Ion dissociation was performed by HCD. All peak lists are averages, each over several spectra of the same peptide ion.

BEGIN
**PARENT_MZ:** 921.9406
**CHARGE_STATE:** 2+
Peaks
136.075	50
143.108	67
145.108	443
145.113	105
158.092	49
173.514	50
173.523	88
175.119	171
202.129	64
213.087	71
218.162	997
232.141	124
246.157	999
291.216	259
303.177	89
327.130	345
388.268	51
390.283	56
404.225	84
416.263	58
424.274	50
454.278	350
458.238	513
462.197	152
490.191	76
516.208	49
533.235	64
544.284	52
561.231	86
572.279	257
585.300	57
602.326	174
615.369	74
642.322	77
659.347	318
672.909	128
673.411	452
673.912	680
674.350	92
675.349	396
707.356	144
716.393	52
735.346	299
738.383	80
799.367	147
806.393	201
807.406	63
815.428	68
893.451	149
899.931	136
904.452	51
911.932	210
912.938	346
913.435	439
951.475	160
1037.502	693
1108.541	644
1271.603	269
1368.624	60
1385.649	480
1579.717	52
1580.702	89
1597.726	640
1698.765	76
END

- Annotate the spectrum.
  136.075 imm(Y), 145.108 intact tag, 158.092 y1-NH3, 175.119 y1, 213.087 internal-PD, 218.162 a1, 232.141 y2, 246.157 b1, 303.177 y3, 327.130 internal-PDN, 404.225 y4, 458.238 b3, 490.191 internal-PDNY, 544.284 a4, 561.231 internal-PDNYA, 572.279 b4, 585.300 y6-NH3, 602.326 y6, 642.322 y7-NH3, 659.347 y7, 707.356 a5, 735.346 b5, 799.367 y16(2+), 893.451 y9, 912.938 prec-H2O(2+), 913.435 prec-NH3(2+), 1108.541 y12, 1271.603 y13, 1368.624 y14-NH3, 1385.649 y14, 1579.717 y16-H2O, 1580.702 y16-NH3, 1597.726 y16

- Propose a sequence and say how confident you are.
    [iTRAQ4plex]-TPDNYASGSFGPTTAGR, probability 99%

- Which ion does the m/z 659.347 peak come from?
  m/z 659.347 is due to y7, that is, the last 7 residues (GPTTAGR), charge 1+.

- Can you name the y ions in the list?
  y1, y2, y3, y4, y6, y7, y9, y12, y13, y14 and y16.